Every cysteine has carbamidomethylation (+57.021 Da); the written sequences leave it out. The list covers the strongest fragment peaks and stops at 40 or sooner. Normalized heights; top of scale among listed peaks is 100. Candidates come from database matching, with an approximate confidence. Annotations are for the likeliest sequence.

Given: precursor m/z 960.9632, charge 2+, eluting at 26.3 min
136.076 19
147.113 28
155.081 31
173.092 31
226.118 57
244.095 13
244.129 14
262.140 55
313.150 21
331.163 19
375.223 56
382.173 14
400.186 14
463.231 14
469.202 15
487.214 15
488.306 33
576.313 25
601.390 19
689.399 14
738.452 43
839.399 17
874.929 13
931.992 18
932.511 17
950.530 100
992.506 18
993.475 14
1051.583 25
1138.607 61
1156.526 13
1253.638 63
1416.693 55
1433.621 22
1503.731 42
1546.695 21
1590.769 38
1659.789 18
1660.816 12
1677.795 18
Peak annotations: 147.113 (y1); 262.140 (y2); 375.223 (y3); 488.306 (y4); 601.390 (y5); 738.452 (y6); 950.530 (y8); 1051.583 (y9); 1138.607 (y10); 1253.638 (y11); 1416.693 (y12); 1503.731 (y13); 1590.769 (y14); 1677.795 (y15); 839.399 (y15++); 874.929 (y16++); 173.092 (b2); 244.129 (b3); 331.163 (b4); 1433.621 (b14); 1546.695 (b15); 1659.789 (b16); 932.511 (y8-H2O); 155.081 (b2-H2O); 226.118 (b3-H2O); 313.150 (b4-H2O); 400.186 (b5-H2O); 487.214 (b6-H2O); 463.231 (internal PDHL); 576.313 (internal PDHLI); 689.399 (internal PDHLII); 136.076 (imm. Y)
Call: ATASSSYDSTPDHLIIDK
Confidence: confident, 99%
Modifications: none; Formula: C82H129N21O32; Precursor error: +0.3 ppm; Explained intensity: 90%; Backbone bonds with an ion: 15 of 17; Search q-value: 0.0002; Protein: CUB and zona pellucida-like domain-containing protein 1 (PMEA_00024742, A0AAU9XKK1); Residues: 331-348; Residues whose order the peaks leave open: A1-T2, P11-D12

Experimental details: Biological source: Pocillopora acuta. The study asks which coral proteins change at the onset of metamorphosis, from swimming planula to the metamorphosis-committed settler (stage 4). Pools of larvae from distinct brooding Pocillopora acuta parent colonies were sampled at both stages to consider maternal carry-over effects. Recorded for this sample: material: whole larvae (pool of 10); time: stage 4 settler. Digestion: trypsin. Setup: Q Exactive HF, HCD.